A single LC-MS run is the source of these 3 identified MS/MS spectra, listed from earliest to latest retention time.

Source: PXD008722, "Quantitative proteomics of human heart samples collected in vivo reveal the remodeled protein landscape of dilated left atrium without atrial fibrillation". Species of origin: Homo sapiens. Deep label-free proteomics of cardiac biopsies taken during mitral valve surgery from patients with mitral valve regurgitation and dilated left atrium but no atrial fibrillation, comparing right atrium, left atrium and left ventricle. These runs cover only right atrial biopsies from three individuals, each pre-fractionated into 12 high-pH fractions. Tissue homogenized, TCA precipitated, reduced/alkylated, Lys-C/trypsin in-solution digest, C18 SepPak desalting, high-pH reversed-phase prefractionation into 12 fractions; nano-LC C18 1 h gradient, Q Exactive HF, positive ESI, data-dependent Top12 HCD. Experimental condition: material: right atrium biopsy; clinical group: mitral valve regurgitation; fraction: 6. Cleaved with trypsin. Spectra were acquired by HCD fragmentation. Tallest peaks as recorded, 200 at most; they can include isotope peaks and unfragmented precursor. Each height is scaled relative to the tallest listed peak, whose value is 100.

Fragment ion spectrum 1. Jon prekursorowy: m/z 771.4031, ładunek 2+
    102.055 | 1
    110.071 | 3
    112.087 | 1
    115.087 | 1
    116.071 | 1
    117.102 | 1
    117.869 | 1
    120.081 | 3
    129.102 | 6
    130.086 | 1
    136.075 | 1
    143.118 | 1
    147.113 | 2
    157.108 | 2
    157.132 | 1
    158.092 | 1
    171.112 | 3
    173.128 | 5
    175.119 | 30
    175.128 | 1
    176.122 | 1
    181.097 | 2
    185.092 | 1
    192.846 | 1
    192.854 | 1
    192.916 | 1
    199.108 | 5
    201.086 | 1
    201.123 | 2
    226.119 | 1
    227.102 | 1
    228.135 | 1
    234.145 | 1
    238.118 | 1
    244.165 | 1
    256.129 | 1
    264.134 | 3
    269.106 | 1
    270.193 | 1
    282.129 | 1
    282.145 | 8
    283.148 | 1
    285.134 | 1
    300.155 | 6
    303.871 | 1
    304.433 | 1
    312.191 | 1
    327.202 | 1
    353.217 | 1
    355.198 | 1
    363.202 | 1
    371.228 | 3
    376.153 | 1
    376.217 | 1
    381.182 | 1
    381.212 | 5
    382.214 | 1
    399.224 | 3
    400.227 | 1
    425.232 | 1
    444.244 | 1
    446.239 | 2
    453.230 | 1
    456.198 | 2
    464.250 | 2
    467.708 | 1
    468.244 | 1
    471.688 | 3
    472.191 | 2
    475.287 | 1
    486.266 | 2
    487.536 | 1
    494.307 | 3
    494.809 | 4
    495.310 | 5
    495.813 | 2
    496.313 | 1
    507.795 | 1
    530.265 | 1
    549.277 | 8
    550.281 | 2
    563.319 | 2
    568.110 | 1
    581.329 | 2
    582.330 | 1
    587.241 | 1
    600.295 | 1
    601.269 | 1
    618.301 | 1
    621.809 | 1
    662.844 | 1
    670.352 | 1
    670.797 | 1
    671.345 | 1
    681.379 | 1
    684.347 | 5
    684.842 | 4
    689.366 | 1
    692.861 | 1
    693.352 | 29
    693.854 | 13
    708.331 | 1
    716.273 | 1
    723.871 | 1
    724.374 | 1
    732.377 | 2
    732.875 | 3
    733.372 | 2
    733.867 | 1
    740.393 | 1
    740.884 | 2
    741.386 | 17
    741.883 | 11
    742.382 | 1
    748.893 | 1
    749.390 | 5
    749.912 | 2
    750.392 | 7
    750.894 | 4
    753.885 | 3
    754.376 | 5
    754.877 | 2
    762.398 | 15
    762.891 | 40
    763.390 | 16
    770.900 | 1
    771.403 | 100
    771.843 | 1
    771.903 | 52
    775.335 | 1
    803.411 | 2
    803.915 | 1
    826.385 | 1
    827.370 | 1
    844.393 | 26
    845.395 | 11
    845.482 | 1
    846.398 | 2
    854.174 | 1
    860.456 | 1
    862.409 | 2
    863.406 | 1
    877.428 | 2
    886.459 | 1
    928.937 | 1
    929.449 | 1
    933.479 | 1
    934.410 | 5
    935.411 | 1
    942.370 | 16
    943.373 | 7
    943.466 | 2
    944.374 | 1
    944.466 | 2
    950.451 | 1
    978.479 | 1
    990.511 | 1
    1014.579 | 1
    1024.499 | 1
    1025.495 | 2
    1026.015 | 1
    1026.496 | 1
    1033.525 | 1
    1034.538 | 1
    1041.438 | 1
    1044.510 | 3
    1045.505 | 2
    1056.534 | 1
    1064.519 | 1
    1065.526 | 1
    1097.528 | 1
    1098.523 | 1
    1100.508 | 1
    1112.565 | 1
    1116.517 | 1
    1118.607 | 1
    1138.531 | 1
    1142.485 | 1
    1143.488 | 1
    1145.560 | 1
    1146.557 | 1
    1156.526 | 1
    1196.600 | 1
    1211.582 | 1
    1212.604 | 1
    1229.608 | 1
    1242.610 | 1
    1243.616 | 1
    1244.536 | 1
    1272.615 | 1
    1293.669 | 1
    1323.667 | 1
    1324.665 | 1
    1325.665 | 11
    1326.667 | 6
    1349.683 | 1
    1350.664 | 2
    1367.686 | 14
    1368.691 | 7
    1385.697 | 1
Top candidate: RISEQFTAMFRR (strong)
Explained peaks: immonium E = 102.055; immonium R-17 = 112.087; immonium F = 120.081; y1-18 = 157.108; y1-17 = 158.092; y1 = 175.119; y1 isotope = 176.122; b2 = 270.193; b4 = 486.266; b11^2 = 684.347; y11^2 = 693.352; y11^2 isotope = 693.854; parent-18^2 = 762.398; parent-17^2 = 762.891; parent-17^2 isotope = 763.390; parent^2 = 771.403; parent^2 isotope = 771.903; b8 = 933.479; y8 = 1056.534; b9 = 1064.519; b9 isotope = 1065.526; b10 = 1211.582; y10 = 1272.615; b11-18 = 1349.683; b11-17 = 1350.664; b11 = 1367.686; b11 isotope = 1368.691; y11 = 1385.697

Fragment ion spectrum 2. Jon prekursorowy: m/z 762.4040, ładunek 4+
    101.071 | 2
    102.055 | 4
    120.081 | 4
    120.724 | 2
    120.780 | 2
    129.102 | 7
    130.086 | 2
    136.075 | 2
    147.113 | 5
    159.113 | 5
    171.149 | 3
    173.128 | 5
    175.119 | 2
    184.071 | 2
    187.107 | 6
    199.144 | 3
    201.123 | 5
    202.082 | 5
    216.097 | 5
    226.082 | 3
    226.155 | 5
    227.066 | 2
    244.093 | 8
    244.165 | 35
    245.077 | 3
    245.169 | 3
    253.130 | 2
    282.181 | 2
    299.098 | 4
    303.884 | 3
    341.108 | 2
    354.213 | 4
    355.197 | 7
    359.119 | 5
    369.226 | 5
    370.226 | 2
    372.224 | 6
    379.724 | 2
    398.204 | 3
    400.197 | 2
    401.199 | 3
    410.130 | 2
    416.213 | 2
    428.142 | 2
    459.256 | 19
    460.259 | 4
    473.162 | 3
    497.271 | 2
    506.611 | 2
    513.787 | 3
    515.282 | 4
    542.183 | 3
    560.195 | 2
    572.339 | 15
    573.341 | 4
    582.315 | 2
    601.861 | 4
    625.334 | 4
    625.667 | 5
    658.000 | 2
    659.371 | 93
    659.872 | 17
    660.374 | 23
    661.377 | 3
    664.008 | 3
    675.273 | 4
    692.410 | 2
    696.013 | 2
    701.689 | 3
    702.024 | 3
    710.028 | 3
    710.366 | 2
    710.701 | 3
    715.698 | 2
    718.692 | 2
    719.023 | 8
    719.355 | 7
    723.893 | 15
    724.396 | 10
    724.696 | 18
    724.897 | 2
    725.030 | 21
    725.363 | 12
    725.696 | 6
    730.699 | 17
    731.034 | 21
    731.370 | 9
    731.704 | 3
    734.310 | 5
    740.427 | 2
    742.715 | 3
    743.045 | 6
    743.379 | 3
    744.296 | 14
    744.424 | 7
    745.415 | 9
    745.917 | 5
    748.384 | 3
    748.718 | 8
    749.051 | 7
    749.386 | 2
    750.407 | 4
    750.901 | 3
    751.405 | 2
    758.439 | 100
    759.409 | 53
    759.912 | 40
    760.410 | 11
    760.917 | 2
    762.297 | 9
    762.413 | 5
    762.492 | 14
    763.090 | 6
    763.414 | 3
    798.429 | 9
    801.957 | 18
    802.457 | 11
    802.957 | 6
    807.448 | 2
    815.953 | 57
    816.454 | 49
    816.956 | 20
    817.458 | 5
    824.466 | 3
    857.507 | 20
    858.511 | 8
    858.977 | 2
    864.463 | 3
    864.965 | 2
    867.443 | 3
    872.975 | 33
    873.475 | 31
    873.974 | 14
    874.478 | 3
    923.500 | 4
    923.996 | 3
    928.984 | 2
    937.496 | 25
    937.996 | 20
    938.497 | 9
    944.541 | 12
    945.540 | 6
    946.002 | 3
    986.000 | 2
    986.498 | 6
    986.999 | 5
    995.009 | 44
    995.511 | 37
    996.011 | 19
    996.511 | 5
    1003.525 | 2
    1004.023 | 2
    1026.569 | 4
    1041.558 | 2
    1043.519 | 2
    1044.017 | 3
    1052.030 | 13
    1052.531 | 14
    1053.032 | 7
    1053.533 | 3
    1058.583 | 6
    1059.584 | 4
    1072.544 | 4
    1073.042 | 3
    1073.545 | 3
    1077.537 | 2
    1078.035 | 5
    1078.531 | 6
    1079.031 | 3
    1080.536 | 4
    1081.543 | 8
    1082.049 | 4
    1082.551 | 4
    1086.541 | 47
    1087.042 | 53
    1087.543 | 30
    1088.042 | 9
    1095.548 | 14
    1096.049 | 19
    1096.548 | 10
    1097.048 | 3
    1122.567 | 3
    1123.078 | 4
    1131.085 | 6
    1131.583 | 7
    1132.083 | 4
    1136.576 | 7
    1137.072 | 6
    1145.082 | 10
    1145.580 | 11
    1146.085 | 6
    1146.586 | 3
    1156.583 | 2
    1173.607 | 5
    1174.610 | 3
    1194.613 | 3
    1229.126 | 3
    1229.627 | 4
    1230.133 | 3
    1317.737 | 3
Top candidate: (pyro)-QKNRPNRLIVDEAINEDNSVVSLSQPK (very strong)
Explained peaks: immonium Q = 101.071; immonium E = 102.055; y1-18 = 129.102; y1-17 = 130.086; y1 = 147.113; SV-28 internal = 159.113; VV-28 internal = 171.149; SL-28 internal = 173.128; NS-18 internal = 184.071; SV internal = 187.107; VV internal = 199.144; SL internal = 201.123; NS internal = 202.082; SQ internal = 216.097; NE-18 internal = 226.082; y2-18 = 226.155; DE-18 internal = 227.066; NE internal = 244.093; y2 = 244.165; DE internal = 245.077; y2 isotope = 245.169; NED-18 internal = 341.108; y3-18 = 354.213; y3-17 = 355.197; NED internal = 359.119; y3 = 372.224; y7^2 = 379.724; SLSQ internal = 416.213; y4 = 459.256; y4 isotope = 460.259; NEDN internal = 473.162; b13^3 = 506.611; y5 = 572.339; y5 isotope = 573.341; b15^3 = 582.315; b10^2 = 601.861; b16^3 = 625.334; b16^3 isotope = 625.667; y6 = 659.371; y6 isotope = 660.374; y6 2nd isotope = 661.377; b18^3 = 701.689; b18^3 isotope = 702.024; b12^2 = 723.893; b12^2 isotope = 724.396; b12^2 2nd isotope = 724.897; b19^3 = 730.699; b19^3 isotope = 731.034; b19^3 2nd isotope = 731.370; b19^3 3rd isotope = 731.704; y7-18 = 740.427; b13-18^2 = 750.407; y7 = 758.439; b13^2 = 759.409; b13^2 isotope = 759.912; b13^2 2nd isotope = 760.410; b13^2 3rd isotope = 760.917; b14-17^2 = 807.448; b14^2 = 815.953; b14^2 isotope = 816.454; b14^2 2nd isotope = 816.956; b14^2 3rd isotope = 817.458; y8 = 857.507; y8 isotope = 858.511; b15-17^2 = 864.463; b15-17^2 isotope = 864.965; b15^2 = 872.975; b15^2 isotope = 873.475; b15^2 2nd isotope = 873.974; b15^2 3rd isotope = 874.478; b16-17^2 = 928.984; b16^2 = 937.496; b16^2 isotope = 937.996; b16^2 2nd isotope = 938.497; y9 = 944.541; y9 isotope = 945.540; b17-18^2 = 986.000; b17-17^2 = 986.498; b17-17^2 isotope = 986.999; b17^2 = 995.009; b17^2 isotope = 995.511; b17^2 2nd isotope = 996.011; b17^2 3rd isotope = 996.511; y10-17 = 1041.558; b18-17^2 = 1043.519; b18-17^2 isotope = 1044.017; b18^2 = 1052.030; b18^2 isotope = 1052.531; b18^2 2nd isotope = 1053.032; b18^2 3rd isotope = 1053.533; y10 = 1058.583; y10 isotope = 1059.584; b19-18^2 = 1086.541; b19-18^2 isotope = 1087.042; b19-18^2 2nd isotope = 1087.543; b19-18^2 3rd isotope = 1088.042; b19^2 = 1095.548; b19^2 isotope = 1096.049; b19^2 2nd isotope = 1096.548; b19^2 3rd isotope = 1097.048; b20-17^2 = 1136.576; b20-17^2 isotope = 1137.072; b20^2 = 1145.082; b20^2 isotope = 1145.580; b20^2 2nd isotope = 1146.085; b20^2 3rd isotope = 1146.586; y11-17 = 1156.583; y11 = 1173.607; y11 isotope = 1174.610; b21^2 = 1194.613; b22-18^2 = 1229.126; b22-18^2 isotope = 1229.627; b22-18^2 2nd isotope = 1230.133; b11 = 1317.737

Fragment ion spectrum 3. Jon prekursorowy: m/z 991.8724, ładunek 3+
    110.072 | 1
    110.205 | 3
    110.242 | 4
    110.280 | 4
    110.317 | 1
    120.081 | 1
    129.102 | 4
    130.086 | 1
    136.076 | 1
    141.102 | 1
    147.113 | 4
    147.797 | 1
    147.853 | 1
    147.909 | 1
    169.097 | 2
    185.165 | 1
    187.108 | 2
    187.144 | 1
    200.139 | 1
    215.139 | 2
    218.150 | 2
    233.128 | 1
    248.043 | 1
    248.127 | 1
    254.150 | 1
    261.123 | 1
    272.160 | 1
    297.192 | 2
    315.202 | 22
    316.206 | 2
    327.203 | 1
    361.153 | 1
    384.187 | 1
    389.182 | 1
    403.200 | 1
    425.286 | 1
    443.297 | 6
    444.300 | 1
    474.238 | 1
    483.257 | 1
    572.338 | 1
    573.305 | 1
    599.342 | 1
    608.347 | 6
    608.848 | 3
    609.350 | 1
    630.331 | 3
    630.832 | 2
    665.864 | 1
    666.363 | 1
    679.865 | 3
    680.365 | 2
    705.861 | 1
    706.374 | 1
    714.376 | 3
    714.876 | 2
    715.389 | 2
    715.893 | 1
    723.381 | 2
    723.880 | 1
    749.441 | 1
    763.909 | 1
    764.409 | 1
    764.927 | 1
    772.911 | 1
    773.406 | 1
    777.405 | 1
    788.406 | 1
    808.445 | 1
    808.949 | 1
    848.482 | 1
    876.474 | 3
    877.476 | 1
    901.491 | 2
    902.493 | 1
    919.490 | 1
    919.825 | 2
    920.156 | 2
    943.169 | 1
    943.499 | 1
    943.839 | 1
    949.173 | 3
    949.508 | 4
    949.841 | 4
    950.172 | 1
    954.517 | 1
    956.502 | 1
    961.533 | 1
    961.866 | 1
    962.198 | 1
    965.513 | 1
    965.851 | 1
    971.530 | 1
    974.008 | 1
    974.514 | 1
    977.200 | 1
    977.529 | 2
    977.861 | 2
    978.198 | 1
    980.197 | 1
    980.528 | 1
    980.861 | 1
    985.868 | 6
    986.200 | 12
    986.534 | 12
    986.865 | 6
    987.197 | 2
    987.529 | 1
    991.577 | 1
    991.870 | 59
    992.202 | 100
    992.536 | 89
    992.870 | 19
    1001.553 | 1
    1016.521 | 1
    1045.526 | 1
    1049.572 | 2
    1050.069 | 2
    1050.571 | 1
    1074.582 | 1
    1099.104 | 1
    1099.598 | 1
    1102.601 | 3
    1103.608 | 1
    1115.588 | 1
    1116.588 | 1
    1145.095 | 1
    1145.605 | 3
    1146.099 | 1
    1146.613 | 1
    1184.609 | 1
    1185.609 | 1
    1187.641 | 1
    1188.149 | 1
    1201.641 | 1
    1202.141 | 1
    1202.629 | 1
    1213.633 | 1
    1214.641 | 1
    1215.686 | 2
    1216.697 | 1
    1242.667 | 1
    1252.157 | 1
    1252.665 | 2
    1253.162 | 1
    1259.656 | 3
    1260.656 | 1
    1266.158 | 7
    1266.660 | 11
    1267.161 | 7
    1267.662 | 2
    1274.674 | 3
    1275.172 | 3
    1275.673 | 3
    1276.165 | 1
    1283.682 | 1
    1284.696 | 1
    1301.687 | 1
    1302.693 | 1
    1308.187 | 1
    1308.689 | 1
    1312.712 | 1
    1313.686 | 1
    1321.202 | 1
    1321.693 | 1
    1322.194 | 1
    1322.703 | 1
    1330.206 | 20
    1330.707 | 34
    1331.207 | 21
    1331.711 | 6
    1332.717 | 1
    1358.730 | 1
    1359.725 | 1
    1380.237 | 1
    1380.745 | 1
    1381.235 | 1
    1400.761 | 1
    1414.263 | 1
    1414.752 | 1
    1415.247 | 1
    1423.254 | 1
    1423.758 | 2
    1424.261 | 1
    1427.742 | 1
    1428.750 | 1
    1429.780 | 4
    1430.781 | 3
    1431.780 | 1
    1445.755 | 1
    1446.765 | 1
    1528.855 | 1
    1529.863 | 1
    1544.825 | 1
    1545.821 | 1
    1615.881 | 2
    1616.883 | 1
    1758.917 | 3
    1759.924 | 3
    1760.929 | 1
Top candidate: LTGMAFRVPTANVSVVDLTC(cam)RLEKPAK (very strong)
Explained peaks: immonium F = 120.081; y1-18 = 129.102; y1-17 = 130.086; PA-28 internal = 141.102; y1 = 147.113; PA internal = 169.097; VS internal = 187.108; a2 = 187.144; y2-18 = 200.139; b2 = 215.139; y2 = 218.150; b3-18 = 254.150; b3 = 272.160; y3-18 = 297.192; y3 = 315.202; y3 isotope = 316.206; TGMA internal = 361.153; PTAN internal = 384.187; b4 = 403.200; y4-18 = 425.286; y4 = 443.297; y4 isotope = 444.300; b5 = 474.238; PTANV internal = 483.257; y5 = 572.338; b11^2 = 573.305; y10-18^2 = 599.342; y10^2 = 608.347; y10^2 isotope = 608.848; y10^2 2nd isotope = 609.350; b12^2 = 630.331; b12^2 isotope = 630.832; y11^2 = 665.864; y11^2 isotope = 666.363; b13^2 = 679.865; b13^2 isotope = 680.365; b14-18^2 = 714.376; b14-18^2 isotope = 714.876; y12^2 = 715.389; y12^2 isotope = 715.893; b14^2 = 723.381; b14^2 isotope = 723.880; b15-18^2 = 763.909; b15-18^2 isotope = 764.409; y13^2 = 764.927; b15^2 = 772.911; b15^2 isotope = 773.406; b7 = 777.405; y14^2 = 808.445; y14^2 isotope = 808.949; a8 = 848.482; b8 = 876.474; b8 isotope = 877.476; y24^3 = 901.491; b9-17 = 956.502; parent-18^3 = 985.868; parent-18^3 isotope = 986.200; parent-18^3 2nd isotope = 986.534; parent-18^3 3rd isotope = 986.865; parent^3 = 991.870; parent^3 isotope = 992.202; parent^3 2nd isotope = 992.536; parent^3 3rd isotope = 992.870; y8 = 1001.553; y19^2 = 1049.572; y19^2 isotope = 1050.069; y19^2 2nd isotope = 1050.571; b10 = 1074.582; y20^2 = 1099.104; y20^2 isotope = 1099.598; y9 = 1102.601; y9 isotope = 1103.608; b21^2 = 1145.095; b11 = 1145.605; b11 isotope = 1146.613; b22^2 = 1201.641; b22^2 isotope = 1202.141; y10 = 1215.686; y10 isotope = 1216.697; b12 = 1259.656; b12 isotope = 1260.656; b23^2 = 1266.158; b23^2 isotope = 1266.660; b23^2 2nd isotope = 1267.161; b23^2 3rd isotope = 1267.662; y11-18 = 1312.712; y11-17 = 1313.686; b24-18^2 = 1321.202; b24-17^2 = 1321.693; b24-17^2 isotope = 1322.194; b24-17^2 2nd isotope = 1322.703; b24^2 = 1330.206; b24^2 isotope = 1330.707; b24^2 2nd isotope = 1331.207; b24^2 3rd isotope = 1331.711; b13 = 1358.730; b13 isotope = 1359.725; y25^2 = 1380.237; y25^2 isotope = 1380.745; y25^2 2nd isotope = 1381.235; b14-18 = 1427.742; b14-18 isotope = 1428.750; y12 = 1429.780; y12 isotope = 1430.781; y12 2nd isotope = 1431.780; b14 = 1445.755; b14 isotope = 1446.765; y13 = 1528.855; y13 isotope = 1529.863; b15 = 1544.825; b15 isotope = 1545.821; y14 = 1615.881; y14 isotope = 1616.883; b17 = 1758.917; b17 isotope = 1759.924; b17 2nd isotope = 1760.929